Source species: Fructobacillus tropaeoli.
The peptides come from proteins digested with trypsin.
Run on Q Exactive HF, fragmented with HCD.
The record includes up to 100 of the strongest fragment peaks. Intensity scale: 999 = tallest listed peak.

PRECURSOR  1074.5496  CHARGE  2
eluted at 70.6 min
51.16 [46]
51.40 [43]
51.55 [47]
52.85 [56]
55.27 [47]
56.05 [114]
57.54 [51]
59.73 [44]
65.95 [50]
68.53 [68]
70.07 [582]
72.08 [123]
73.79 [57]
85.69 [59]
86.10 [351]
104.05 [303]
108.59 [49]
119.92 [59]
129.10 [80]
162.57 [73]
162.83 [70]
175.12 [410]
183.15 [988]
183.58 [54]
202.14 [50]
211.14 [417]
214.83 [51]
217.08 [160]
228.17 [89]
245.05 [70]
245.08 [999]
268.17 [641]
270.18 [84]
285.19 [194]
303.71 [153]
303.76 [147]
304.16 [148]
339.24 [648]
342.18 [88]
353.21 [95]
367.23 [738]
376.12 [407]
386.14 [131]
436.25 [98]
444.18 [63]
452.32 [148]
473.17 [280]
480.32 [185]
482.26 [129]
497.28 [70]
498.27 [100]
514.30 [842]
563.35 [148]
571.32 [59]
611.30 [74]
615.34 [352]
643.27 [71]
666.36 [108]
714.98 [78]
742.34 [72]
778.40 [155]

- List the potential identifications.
  #1 DEMPIGVLTVDSIYTPIER: confident, 99%

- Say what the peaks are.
    70.07 P immonium
  72.08 V immonium
  86.10 L/I immonium
  104.05 M immonium
  175.12 y1
  183.15 int. PI-CO
  211.14 int. PI
  217.08 a2
  245.08 b2
  268.17 int. PIG
  270.18 int. IGV
  304.16 y2
  342.18 int. MPI
  367.23 int. PIGV
  376.12 b3
  473.17 b4
  480.32 int. PIGVL
  497.28 y4-NH3
  514.30 y4
  615.34 y5
  643.27 b6
  742.34 b7
  778.40 y6